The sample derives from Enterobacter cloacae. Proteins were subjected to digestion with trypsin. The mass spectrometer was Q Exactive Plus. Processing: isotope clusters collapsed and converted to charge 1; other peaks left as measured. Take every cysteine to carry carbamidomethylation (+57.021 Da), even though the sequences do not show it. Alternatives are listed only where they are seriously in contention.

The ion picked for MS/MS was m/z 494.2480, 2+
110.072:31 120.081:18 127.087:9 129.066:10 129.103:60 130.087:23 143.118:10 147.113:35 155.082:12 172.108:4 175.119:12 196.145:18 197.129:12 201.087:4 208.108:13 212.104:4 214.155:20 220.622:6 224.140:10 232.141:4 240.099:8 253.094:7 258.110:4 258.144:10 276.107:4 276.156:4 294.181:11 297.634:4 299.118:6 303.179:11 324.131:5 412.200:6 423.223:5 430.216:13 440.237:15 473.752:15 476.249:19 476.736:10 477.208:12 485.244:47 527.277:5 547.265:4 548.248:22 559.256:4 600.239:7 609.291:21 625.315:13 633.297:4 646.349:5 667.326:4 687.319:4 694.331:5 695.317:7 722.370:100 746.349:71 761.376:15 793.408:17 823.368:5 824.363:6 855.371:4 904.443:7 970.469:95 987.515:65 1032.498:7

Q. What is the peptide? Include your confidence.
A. QIHDAFEK
Match probability: 99%

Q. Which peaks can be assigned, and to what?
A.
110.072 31 imm H
120.081 18 imm F
127.087 9 unassigned
129.066 10 unassigned
129.103 60 y1-18
130.087 23 y1-17
143.118 10 unassigned
147.113 35 y1
155.082 12 unassigned
172.108 4 unassigned
175.119 12 unassigned
196.145 18 unassigned
197.129 12 unassigned
201.087 4 unassigned
208.108 13 unassigned
212.104 4 unassigned
214.155 20 a2
220.622 6 unassigned
224.140 10 b2-18
232.141 4 unassigned
240.099 8 unassigned
253.094 7 unassigned
258.110 4 unassigned
258.144 10 y2-18
276.107 4 unassigned
276.156 4 y2
294.181 11 unassigned
297.634 4 unassigned
299.118 6 unassigned
303.179 11 unassigned
324.131 5 internal-HDA
412.200 6 unassigned
423.223 5 y3
430.216 13 y7^2
440.237 15 unassigned
473.752 15 unassigned
476.249 19 y4-18
476.736 10 unassigned
477.208 12 b4-17
485.244 47 precursor-18^2
527.277 5 unassigned
547.265 4 b5-18
548.248 22 b5-17
559.256 4 unassigned
600.239 7 unassigned
609.291 21 y5
625.315 13 unassigned
633.297 4 unassigned
646.349 5 unassigned
667.326 4 unassigned
687.319 4 unassigned
694.331 5 b6-18
695.317 7 b6-17
722.370 100 unassigned
746.349 71 y6
761.376 15 unassigned
793.408 17 unassigned
823.368 5 b7-18
824.363 6 b7-17
855.371 4 unassigned
904.443 7 unassigned
970.469 95 unassigned
987.515 65 unassigned
1032.498 7 unassigned

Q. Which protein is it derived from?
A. Bifunctional aspartokinase/homoserine dehydrogenase (TUM16652_00910, A0ABD0BJJ6), residues 585 to 592 (other genes whose proteins hold it: 8).

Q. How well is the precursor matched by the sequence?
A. The computed m/z is 494.2483; the error is therefore -0.7 ppm.

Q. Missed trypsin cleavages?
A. Missed sites: 0.

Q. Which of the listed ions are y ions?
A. y1, y2, y3, y5, y6 and y7.